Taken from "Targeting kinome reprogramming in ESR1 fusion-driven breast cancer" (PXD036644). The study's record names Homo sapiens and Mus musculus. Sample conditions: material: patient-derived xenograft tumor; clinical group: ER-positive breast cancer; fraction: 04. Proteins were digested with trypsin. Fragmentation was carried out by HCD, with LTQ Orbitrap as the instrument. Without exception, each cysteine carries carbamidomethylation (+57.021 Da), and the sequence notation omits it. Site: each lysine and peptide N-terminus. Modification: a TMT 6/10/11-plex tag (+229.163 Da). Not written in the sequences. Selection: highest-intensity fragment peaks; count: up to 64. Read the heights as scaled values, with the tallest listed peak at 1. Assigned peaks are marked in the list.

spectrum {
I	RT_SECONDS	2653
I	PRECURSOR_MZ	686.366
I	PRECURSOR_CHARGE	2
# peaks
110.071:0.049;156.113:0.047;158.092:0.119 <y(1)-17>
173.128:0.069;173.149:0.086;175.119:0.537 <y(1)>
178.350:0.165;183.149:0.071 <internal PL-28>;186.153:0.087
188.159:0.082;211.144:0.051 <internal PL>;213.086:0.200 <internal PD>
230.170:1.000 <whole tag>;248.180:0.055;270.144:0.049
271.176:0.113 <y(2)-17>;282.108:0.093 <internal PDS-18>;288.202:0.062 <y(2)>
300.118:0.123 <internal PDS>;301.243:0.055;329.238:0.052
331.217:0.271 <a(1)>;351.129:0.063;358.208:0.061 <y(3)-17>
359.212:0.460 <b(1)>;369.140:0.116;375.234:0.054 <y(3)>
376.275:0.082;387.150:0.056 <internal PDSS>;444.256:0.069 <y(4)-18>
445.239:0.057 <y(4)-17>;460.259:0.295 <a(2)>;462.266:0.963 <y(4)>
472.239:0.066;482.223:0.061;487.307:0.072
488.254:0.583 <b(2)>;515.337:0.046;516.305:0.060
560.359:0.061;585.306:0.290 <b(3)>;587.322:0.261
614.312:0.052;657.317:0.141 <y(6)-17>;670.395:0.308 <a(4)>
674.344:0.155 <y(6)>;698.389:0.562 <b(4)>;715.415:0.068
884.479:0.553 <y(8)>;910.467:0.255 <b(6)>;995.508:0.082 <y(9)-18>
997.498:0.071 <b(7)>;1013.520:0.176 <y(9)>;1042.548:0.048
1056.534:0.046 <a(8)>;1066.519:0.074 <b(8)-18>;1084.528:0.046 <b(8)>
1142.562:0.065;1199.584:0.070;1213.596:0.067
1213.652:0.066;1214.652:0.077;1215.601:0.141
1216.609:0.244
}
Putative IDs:
#1 EEPLPDSSLR [0.99]
Modifications: only the fixed ones; Monoisotopic mass: 1370.7244 Da; Intensity explained: 76%; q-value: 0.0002; Neutral mass: 1370.717 Da